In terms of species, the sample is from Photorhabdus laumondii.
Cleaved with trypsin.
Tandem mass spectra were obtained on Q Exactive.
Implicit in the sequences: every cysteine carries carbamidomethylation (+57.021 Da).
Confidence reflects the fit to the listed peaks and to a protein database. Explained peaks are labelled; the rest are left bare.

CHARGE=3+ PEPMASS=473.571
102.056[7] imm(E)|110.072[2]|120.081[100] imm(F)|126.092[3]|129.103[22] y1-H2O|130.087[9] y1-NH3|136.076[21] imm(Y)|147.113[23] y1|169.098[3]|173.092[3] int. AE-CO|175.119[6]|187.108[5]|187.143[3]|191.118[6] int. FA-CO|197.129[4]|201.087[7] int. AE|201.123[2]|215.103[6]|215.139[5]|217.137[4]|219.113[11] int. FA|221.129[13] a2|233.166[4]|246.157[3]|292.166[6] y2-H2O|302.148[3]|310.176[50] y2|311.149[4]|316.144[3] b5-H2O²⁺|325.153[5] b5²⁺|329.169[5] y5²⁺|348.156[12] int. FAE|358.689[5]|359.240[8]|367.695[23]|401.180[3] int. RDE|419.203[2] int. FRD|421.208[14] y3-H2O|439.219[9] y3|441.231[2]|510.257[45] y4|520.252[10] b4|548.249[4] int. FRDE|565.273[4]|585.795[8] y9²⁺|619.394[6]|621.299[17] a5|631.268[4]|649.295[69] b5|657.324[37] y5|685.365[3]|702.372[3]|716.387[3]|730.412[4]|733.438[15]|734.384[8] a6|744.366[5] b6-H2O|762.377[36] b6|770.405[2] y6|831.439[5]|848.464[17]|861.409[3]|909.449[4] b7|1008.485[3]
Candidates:
1) TFRDELFAEYK (0.99)
Molecular formula: C66H95N15O20 | Calculated monoisotopic mass: 1417.6878 Da | Share of listed intensity explained: 78% | Bond coverage: 8 of 10
Probably mixed in: VDNFLLAR (2+), giving 175.119 is y1 | 215.103 is b2 | 246.157 is y2 | 359.240 is y3 | 619.394 is y5 | 733.438 is y6 | 848.464 is y7